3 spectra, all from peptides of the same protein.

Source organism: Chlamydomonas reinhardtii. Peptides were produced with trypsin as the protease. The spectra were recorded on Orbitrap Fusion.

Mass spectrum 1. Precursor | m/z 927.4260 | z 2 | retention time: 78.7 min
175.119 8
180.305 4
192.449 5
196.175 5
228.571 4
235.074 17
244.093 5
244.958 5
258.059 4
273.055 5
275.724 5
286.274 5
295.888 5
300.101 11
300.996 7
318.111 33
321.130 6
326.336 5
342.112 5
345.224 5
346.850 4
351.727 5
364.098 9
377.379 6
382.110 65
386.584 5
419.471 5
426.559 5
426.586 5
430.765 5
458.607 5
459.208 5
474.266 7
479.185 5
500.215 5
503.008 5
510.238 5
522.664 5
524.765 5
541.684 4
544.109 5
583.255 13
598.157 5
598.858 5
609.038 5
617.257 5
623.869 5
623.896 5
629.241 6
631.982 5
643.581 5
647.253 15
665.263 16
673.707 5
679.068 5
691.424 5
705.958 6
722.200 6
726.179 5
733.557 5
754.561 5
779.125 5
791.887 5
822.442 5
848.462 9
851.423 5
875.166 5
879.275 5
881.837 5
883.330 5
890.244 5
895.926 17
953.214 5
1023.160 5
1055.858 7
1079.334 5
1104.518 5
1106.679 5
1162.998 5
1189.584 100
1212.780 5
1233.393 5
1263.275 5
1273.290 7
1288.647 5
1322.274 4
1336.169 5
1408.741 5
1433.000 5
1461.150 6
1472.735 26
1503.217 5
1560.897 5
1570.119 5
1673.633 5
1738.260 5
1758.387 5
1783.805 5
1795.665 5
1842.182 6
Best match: M[Oxidation]SM[Oxidation]PSVPEDQFVEAVR (prob. 0.99)
Peak labels:
y(1)+: 175.119
y(3)+: 345.224
y(4)+: 474.266
y(7)+: 848.462
y(10)+: 1189.584
y(11)+: 1288.647
y(13)+: 1472.735
b(2)+: 235.074
b(3)+: 382.110
b(6)+: 665.263
b(3)-CH4SO+: 318.111
b(3)-H2O+: 364.098
b(6)-H2O+: 647.253
int PEDQF: 617.257

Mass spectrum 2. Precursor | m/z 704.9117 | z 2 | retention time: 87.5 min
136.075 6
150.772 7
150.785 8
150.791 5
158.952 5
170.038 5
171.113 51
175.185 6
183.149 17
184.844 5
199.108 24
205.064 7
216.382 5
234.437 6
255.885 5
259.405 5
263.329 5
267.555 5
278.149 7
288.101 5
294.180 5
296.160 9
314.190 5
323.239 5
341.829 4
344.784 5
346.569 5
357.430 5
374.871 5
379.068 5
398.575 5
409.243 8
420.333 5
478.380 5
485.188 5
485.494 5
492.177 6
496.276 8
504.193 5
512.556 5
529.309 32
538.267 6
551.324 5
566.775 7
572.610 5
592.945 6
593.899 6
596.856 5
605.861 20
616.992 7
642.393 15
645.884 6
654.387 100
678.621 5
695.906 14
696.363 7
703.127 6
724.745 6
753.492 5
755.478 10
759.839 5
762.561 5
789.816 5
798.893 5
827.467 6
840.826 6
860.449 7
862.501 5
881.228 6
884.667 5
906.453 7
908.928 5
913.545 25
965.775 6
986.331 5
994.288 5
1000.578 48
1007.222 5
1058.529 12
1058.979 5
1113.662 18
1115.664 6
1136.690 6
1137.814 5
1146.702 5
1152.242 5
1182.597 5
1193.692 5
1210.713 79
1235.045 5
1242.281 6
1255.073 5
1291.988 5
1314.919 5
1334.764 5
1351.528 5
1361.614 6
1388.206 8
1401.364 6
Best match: TPPLSGTILPGVTR (prob. 0.99)
Peak labels:
y(5)+: 529.309
y(6)+: 642.393
y(7)+: 755.478
y(9)+: 913.545
y(10)+: 1000.578
y(11)+: 1113.662
y(12)+: 1210.713
y(12)++: 605.861
y(13)++: 654.387
b(2)+: 199.108
b(3)+: 296.160
b(4)+: 409.243
b(5)+: 496.276
y(12)-NH3+: 1193.692
y(12)-H2O++: 596.856
b(3)-H2O+: 278.149
b(9)-H2O+: 862.501
a(2)+: 171.113
parent-H2O++: 695.906

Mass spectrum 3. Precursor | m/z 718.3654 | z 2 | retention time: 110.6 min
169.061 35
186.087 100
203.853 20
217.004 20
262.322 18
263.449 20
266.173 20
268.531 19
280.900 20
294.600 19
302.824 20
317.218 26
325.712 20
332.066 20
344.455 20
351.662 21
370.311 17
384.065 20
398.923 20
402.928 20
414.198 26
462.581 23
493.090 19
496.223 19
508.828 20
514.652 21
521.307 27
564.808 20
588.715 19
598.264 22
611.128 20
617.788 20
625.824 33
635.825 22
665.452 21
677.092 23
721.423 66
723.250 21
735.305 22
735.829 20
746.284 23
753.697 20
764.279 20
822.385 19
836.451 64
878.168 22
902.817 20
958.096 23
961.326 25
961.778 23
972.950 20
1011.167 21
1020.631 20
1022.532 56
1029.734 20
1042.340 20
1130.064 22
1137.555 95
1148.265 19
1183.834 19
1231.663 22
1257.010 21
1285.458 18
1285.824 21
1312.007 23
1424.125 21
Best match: ANIDWDSLGFGLK (prob. 0.99)
Peak labels:
y(3)+: 317.218
y(5)+: 521.307
y(7)+: 721.423
y(8)+: 836.451
y(9)+: 1022.532
y(10)+: 1137.555
y(11)++: 625.824
b(2)+: 186.087
b(4)+: 414.198
b(2)-NH3+: 169.061

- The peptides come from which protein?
  Branched-chain-amino-acid aminotransferase (CHLRE_05g245900v5, A0A2K3DS60).

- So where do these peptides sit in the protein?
  ANIDWDSLGFGLK (58-70), MSMPSVPEDQFVEAVR (146-161), TPPLSGTILPGVTR (293-306).

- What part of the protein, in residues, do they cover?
  The protein has 396 residues and they cover 43 of them (11%).